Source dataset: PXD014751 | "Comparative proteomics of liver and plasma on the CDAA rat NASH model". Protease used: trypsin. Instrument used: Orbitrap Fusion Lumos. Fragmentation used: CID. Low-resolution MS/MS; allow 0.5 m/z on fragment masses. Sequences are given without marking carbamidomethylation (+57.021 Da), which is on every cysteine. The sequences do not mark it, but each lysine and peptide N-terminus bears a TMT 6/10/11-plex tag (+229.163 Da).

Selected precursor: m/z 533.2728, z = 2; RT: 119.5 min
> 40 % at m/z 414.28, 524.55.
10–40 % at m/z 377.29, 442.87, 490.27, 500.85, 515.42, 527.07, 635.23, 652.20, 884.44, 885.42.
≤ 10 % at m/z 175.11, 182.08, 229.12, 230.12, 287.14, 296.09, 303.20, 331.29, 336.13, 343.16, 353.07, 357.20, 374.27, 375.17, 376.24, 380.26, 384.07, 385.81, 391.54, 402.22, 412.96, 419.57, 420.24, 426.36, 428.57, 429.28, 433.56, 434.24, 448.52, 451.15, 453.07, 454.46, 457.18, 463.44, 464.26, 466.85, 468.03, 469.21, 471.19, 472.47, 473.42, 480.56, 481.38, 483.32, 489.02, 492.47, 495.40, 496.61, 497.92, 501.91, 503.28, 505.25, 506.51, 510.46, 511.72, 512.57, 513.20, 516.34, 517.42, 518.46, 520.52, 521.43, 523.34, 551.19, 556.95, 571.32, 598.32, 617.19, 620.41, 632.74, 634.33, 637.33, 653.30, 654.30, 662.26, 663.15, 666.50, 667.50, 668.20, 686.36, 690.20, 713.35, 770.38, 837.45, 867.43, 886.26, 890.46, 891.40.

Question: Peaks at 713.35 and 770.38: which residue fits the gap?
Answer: That is a gap of 57.03, so it matches glycine (G) (residue mass 57.02).

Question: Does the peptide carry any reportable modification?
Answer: None.

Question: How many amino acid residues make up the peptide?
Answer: 8 residues long.

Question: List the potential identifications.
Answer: AIPSDGNY
Chance of being right: 99%

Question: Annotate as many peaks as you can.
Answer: y1 (182.08), y6 (652.20), b2 (414.28), b4 (598.32), b5 (713.35), b6 (770.38), b7 (884.44), y4-NH3 (451.15), y6-NH3 (635.23), b7-NH3 (867.43), precursor-H2O++ (524.55), y6 M+1 (653.30)